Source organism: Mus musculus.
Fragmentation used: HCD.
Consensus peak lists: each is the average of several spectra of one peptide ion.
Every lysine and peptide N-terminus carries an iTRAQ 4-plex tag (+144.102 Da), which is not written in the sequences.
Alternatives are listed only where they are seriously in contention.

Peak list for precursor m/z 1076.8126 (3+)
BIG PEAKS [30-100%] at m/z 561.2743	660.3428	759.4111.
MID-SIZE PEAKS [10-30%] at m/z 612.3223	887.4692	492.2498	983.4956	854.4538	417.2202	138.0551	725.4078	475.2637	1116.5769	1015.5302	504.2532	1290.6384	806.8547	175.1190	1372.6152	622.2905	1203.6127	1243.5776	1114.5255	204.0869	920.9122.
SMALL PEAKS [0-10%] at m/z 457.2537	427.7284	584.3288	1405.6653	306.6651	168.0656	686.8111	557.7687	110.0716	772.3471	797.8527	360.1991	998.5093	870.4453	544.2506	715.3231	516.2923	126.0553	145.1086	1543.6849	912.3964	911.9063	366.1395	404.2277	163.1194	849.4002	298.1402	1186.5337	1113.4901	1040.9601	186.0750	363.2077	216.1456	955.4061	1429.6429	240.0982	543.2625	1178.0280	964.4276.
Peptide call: ATSAHLEEMEEGNS[Phospho]LDSSTQQVVGSGGQR, 0.99
Modified residues: phosphorylation on S14 | Theoretical neutral mass: 3227.4160 Da | Intensity explained: 87% | Protein: GA-binding protein subunit beta-2 (Gabpb2, P81069)
Assigned peaks:
m/z 175.12: y1
m/z 360.20: y3
m/z 417.22: y4
m/z 504.25: y5
m/z 561.27: y6
m/z 660.34: y7
m/z 759.41: y8
m/z 887.47: y9
m/z 1015.53: y10
m/z 1116.58: y11
m/z 1203.61: y12
m/z 1290.64: y13
m/z 1405.67: y14
m/z 216.15: b1
m/z 404.23: b3
m/z 475.26: b4
m/z 612.32: b5
m/z 306.67: b5++
m/z 725.41: b6
m/z 363.21: b6++
m/z 854.45: b7
m/z 427.73: b7++
m/z 983.50: b8
m/z 492.25: b8++
m/z 1114.53: b9
m/z 557.77: b9++
m/z 1243.58: b10
m/z 622.29: b10++
m/z 1372.62: b11
m/z 686.81: b11++
m/z 1429.64: b12
m/z 715.32: b12++
m/z 1543.68: b13
m/z 772.35: b13++
m/z 543.26: y6-H2O
m/z 544.25: y6-NH3
m/z 870.45: y9-NH3
m/z 998.51: y10-NH3
m/z 457.25: b4-H2O
m/z 806.85: b14-H3PO4++
m/z 920.91: b16-H3PO4++
m/z 964.43: b17-H3PO4++
m/z 584.33: a5
m/z 110.07: imm(H)
m/z 145.11: whole tag